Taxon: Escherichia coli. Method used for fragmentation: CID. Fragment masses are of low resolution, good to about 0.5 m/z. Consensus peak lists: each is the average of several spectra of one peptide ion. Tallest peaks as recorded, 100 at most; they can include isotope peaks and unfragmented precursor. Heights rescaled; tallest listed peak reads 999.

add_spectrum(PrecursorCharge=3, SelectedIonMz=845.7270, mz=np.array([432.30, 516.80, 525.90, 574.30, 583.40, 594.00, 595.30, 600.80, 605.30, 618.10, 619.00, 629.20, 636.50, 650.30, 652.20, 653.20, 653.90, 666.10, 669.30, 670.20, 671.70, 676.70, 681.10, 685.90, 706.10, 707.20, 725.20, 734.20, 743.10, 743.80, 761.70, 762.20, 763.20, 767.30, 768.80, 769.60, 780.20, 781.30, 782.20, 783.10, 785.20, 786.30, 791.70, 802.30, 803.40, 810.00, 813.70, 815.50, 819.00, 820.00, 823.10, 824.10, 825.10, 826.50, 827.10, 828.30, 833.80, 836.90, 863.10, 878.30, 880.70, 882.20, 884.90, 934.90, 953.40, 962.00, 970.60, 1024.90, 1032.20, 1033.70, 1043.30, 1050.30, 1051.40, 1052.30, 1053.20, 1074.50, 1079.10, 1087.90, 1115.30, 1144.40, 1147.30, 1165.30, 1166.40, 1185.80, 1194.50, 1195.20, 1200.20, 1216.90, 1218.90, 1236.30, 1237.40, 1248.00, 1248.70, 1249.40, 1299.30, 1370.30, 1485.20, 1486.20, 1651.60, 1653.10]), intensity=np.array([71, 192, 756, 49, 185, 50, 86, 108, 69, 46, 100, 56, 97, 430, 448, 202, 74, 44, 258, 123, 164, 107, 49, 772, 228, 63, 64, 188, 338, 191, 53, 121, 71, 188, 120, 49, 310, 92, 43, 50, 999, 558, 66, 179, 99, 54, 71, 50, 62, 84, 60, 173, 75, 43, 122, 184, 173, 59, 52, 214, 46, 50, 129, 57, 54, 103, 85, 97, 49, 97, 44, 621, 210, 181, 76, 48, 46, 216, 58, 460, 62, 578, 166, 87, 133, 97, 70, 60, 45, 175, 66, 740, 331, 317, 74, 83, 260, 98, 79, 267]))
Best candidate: IVM(ox)M(ox)SSVTGDM(ox)VADPGETAYALTK
Confidence in the match: near certain
Other possibilities: none
Modifications: oxidation on M3, oxidation on M4 and oxidation on M11 | Formula: C106H175N25O40S3 | Explained intensity: 47% | Species: Escherichia coli | Order taken from the database: I1-S5, G9-M11, Y20-A21
Identified fragments:
- 595.30: y(5)
- 666.10: y(6) +A
- 767.30: y(7) +T
- 953.40: y(9) +GE
- 1050.30: y(10) +P
- 525.90: y(10)²⁺
- 1165.30: y(11) +D
- 583.40: y(11)²⁺
- 1236.30: y(12) +A
- 619.00: y(12)²⁺
- 828.30: y(16)²⁺
- 594.00: b(5)
- 681.10: b(6) +S
- 780.20: b(7) +V
- 1200.20: b(11)
- 1299.30: b(12) +V
- 650.30: b(12)²⁺
- 1370.30: b(13) +A
- 685.90: b(13)²⁺
- 743.10: b(14)²⁺ +D
- 791.70: b(15)²⁺ +P
- 820.00: b(16)²⁺ +G
- 884.90: b(17)²⁺ +E
- 970.60: b(19)²⁺ +TA
- 1087.90: b(21)²⁺ +YA
- 1144.40: b(22)²⁺ +L
- 1195.20: b(23)²⁺ +T
- 1147.30: y(11)-H2O
- 762.20: b(7)-H2O
- 863.10: b(8)-H2O
- 676.70: b(13)-H2O²⁺
- 734.20: b(14)-H2O²⁺
- 1043.30: b(20)-H2O²⁺
- 1185.80: b(23)-H2O²⁺
- 878.30: y(17)²⁺ or y(8)-H2O
- 763.20: b(7)-H2O M+1
- 781.30: b(7) M+1
- 1051.40: y(10) M+1
- 1166.40: y(11) M+1
- 1237.40: y(12) M+1